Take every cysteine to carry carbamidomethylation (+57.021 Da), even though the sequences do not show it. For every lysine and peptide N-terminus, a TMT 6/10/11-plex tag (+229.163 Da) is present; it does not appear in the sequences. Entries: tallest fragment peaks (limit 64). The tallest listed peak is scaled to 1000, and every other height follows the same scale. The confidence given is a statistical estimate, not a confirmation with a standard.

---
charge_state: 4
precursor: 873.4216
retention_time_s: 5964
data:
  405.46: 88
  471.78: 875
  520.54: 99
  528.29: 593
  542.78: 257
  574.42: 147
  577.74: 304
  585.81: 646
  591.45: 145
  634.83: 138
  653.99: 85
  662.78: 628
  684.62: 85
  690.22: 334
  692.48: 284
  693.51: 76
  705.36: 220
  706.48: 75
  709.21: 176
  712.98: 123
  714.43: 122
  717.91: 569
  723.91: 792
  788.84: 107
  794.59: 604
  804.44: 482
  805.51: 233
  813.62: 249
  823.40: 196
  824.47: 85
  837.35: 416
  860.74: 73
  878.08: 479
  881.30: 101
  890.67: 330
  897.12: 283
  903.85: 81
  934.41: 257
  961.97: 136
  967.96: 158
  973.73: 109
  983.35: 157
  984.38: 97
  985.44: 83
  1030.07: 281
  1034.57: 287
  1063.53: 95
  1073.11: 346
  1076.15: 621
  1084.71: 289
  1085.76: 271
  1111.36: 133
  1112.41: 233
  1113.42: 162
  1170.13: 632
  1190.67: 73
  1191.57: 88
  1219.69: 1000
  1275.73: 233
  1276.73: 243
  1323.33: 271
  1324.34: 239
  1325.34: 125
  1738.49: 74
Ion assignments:
mz,ion
405.46,y3 +ETR
591.45,y5 +AD
692.48,y6 +T
823.40,y7 +M
983.35,y8 +C
1111.36,y9 +Q
1323.33,y11 +PD
712.98,y12++ +T
1112.41,y17++
1275.73,y20++ +LVN
574.42,b3 +SQE
705.36,b4 +M
804.44,b5 +V
577.74,b8++ +HLV
634.83,b9++ +N
1084.71,b15++
1190.67,b17++ +PD
693.51,y6 M+1
706.48,b4 M+1
805.51,b5 M+1
824.47,y7 M+1
984.38,y8 M+1
1324.34,y11 M+1
Suggested sequence: SQEMVHLVNKEPSETPDQCMTADETR (99%)
Modifications: only the fixed ones
Elemental formula: C138[13C]8H238N38[15N]2O52S3
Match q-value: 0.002
Species: Mus musculus
Precursor neutral mass: 3489.657 Da

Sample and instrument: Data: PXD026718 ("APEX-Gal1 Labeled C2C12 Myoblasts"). The sample comes from Mus musculus. The study looks for cell-surface interaction partners of the glycan binding protein galectin-1 in mouse myoblasts, since these interactions influence myogenic differentiation. A proximity labeling (APEX) galectin-1 construct biotinylated nearby proteins, which were enriched on streptavidin and quantified by TMT-multiplexed LC-MS/MS. Sample details: strain: C2C12; material: myoblast cells; treatment: APEX-galectin-1 proximity labeling; extract: streptavidin enrichment of biotinylated proteins. Digest: trypsin. Run on Orbitrap Fusion, fragmented with CID. MS2 resolution: low (0.5 m/z tolerance).